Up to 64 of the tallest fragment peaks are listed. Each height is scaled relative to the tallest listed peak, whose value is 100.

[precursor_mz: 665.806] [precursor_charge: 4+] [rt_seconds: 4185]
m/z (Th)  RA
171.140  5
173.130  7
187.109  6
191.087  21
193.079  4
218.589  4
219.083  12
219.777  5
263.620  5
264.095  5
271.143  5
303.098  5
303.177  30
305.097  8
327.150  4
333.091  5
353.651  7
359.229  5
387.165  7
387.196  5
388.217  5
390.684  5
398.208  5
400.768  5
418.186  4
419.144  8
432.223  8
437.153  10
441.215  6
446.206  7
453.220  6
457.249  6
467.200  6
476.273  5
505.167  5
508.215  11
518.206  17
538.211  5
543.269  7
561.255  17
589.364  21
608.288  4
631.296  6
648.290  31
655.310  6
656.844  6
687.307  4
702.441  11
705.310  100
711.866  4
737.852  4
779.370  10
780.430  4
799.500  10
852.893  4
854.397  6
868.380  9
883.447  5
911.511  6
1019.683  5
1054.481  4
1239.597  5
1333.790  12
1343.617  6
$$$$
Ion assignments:
y2	303.177
y3	432.223
y4	561.255
y5	648.290
y6	705.310
y7	868.380
y15(3+)	608.288
b2	219.083
b4	437.153
y6-H2O	687.307
y18-NH3(2+)	1054.481
b4-H2O	419.144
b5-H2O	518.206
a2	191.087
internal SV	187.109
internal MSVQ	446.206
Interpretation: SMMSVQSSLVMHPIYTYGSEEQR [0.90]
PTMs: none | Chemical formula: C113H178N30O38S3 | Calculated monoisotopic mass: 2659.2080 Da | Explained intensity: 49% | Bonds covered: 9 of 22 | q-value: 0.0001 | From protein: Glutaryl-CoA dehydrogenase, mitochondrial (Gcdh, A6IY64) | Precursor neutral mass: 2659.195 Da

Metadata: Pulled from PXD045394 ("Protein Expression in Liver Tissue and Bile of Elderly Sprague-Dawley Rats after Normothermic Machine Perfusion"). The analysed material came from Rattus norvegicus. The sample: strain: Sprague-Dawley; material: liver tissue. Protease for the digest: trypsin. MS used: impact II.